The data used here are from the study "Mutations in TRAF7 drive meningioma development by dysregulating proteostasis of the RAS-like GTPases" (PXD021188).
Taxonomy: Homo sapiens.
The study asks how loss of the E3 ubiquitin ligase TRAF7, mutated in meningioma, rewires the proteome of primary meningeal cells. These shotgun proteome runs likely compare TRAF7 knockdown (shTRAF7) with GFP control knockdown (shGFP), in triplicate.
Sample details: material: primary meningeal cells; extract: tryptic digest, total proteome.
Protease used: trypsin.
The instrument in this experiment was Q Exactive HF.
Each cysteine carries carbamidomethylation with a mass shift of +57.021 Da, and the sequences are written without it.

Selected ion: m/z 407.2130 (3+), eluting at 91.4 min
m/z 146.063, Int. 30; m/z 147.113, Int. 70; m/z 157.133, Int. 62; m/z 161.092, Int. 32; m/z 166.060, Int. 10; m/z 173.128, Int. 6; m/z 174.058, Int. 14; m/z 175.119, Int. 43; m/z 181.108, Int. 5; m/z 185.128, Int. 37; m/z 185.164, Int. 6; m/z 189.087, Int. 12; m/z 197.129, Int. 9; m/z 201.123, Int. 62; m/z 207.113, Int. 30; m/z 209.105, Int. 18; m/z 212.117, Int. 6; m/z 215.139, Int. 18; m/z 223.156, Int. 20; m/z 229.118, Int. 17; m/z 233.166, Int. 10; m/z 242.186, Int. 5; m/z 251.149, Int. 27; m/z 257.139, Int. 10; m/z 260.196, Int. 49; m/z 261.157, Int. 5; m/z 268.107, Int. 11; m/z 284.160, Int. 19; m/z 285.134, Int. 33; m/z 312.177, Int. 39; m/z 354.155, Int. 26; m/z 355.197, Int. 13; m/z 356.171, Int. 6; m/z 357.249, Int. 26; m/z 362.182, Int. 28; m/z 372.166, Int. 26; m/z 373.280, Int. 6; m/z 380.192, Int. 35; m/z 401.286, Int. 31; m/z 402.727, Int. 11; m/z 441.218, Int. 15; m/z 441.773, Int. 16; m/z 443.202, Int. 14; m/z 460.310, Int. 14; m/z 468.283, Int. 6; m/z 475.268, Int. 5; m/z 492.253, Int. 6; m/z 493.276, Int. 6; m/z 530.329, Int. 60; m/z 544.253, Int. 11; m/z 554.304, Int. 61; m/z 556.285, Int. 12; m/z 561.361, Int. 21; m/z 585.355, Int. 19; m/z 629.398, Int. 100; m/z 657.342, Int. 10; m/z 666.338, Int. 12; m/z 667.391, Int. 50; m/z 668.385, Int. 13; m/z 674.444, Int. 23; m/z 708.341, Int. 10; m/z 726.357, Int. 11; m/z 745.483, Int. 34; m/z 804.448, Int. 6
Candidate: (ac)-MELHILEHR
Match confidence: near certain
Could also be: none close
Formula: C53H86N16O15S
Calculated monoisotopic mass: 1218.6179 Da
Error: -0.6 ppm
Backbone bonds with an ion: 7 of 8
Order taken from the database: E2-L3
Fragment matches:
175.12,y1
312.18,y2
441.22,y3
554.30,y4
667.39,y5
804.45,y6
402.73,y6 2+
174.06,b1
146.06,a1